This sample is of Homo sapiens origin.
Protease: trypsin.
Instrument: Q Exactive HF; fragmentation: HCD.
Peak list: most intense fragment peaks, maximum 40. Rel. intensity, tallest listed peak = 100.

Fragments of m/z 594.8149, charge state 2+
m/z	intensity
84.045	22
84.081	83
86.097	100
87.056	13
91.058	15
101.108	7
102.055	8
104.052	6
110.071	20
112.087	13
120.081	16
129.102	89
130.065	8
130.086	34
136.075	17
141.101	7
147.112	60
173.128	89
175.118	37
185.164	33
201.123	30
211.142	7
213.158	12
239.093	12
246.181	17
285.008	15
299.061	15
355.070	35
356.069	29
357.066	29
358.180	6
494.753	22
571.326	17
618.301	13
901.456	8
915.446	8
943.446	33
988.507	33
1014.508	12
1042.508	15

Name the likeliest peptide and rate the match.
SLSC[+71.0371]RPPMVK 99%

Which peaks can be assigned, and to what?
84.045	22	none
84.081	83	imm(K-NH3)
86.097	100	imm(L/I)
87.056	13	none
91.058	15	none
101.108	7	imm(K)
102.055	8	none
104.052	6	imm(M)
110.071	20	none
112.087	13	imm(R-NH3)
120.081	16	none
129.102	89	y1-H2O+
130.065	8	none
130.086	34	y1-NH3+
136.075	17	none
141.101	7	none
147.112	60	y1+
173.128	89	a2+
175.118	37	none
185.164	33	none
201.123	30	b2+
211.142	7	none
213.158	12	none
239.093	12	none
246.181	17	y2+
285.008	15	none
299.061	15	none
355.070	35	none
356.069	29	none
357.066	29	none
358.180	6	b6++
494.753	22	y8++
571.326	17	y5+
618.301	13	b5+
901.456	8	none
915.446	8	a8+
943.446	33	b8+
988.507	33	y8+
1014.508	12	none
1042.508	15	b9+

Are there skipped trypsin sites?
Missed cleavages: none.

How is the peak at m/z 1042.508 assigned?
m/z 1042.508 is identified as b9+, representing the first 9 residues (SLSCRPPMV), charge 1+.

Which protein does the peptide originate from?
von Willebrand factor (VWF, P04275), residues 764 to 773.